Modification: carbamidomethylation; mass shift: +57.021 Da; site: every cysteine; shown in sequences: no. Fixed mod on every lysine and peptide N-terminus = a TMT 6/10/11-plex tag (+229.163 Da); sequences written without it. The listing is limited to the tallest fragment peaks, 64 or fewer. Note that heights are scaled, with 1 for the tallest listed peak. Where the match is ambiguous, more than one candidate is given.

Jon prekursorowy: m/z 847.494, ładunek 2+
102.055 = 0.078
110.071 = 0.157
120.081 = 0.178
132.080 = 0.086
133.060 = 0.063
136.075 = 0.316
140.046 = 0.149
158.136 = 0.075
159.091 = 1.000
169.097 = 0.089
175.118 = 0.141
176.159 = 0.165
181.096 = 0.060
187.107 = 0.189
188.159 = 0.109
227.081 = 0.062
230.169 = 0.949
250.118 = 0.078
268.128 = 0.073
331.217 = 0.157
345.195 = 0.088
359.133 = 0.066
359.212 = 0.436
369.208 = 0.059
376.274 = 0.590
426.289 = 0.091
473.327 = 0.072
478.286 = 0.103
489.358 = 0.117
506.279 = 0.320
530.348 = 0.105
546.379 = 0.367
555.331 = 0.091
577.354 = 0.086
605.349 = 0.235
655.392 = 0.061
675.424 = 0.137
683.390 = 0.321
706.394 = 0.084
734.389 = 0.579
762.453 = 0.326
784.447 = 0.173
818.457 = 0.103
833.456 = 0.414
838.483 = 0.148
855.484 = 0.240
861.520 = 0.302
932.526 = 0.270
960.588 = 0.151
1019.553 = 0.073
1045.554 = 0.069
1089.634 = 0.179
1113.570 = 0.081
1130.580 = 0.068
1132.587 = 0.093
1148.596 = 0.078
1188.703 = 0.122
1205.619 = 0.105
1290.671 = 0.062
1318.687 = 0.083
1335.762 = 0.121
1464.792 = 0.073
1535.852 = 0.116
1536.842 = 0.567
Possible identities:
  EFVEVVSEGIK, 99%
Modifications: only the fixed ones | From protein: Protein BRICK1 (NEMVEDRAFT_v1g187390, A7S9Z3) | Taxon: Nematostella vectensis | Observed mass: 1692.973 Da
Fragment ions:
| m/z | ion |
|---|---|
| 102.055 | immonium E |
| 120.081 | immonium F |
| 169.097 | internal-VS-H2O |
| 187.107 | internal-VS |
| 230.169 | tag ion |
| 331.217 | a1 |
| 359.212 | b1 |
| 376.274 | y1 |
| 478.286 | a2 |
| 489.358 | y2 |
| 506.279 | b2 |
| 546.379 | y3 |
| 577.354 | a3 |
| 605.349 | b3 |
| 675.424 | y4 |
| 706.394 | a4 |
| 734.389 | b4 |
| 762.453 | y5 |
| 833.456 | b5 |
| 838.483 | precursor-H2O++ |
| 861.520 | y6 |
| 932.526 | b6 |
| 960.588 | y7 |
| 1019.553 | b7 |
| 1089.634 | y8 |
| 1130.580 | b8-H2O |
| 1148.596 | b8 |
| 1188.703 | y9 |
| 1205.619 | b9 |
| 1335.762 | y10 |

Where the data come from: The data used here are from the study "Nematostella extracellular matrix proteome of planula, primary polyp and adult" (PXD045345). This sample is of Nematostella vectensis origin. Experimental condition: material: decellularized mesoglea (extracellular matrix). enzyme=trypsin. The instrument in this experiment was Q Exactive.